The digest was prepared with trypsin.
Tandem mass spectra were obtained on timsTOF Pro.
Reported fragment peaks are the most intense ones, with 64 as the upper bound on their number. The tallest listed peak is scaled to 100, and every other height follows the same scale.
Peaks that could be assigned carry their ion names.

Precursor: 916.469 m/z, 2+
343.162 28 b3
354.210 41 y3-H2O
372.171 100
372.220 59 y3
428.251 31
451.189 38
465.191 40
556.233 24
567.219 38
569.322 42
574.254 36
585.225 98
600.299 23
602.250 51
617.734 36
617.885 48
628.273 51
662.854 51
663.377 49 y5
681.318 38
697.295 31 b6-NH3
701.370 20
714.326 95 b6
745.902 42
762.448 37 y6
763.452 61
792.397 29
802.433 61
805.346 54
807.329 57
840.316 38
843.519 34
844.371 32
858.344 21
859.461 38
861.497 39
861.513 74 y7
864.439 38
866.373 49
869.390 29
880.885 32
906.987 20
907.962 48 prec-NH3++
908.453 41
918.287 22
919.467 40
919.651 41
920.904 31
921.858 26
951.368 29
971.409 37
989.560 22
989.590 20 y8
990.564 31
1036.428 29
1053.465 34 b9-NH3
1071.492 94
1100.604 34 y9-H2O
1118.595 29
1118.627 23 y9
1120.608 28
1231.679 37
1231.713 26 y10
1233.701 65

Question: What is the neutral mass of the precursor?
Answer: 1830.923 Da; that is (m/z − 1.00728) times 2.

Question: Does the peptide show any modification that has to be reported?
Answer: None to report.

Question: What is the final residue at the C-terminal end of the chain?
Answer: K, that is, lysine.

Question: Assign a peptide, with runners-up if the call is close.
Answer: DNLEELEQVVYKPQK, probability 99%

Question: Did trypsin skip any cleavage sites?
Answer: The peptide contains none.

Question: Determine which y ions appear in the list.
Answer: y3, y5, y6, y7, y8, y9 and y10.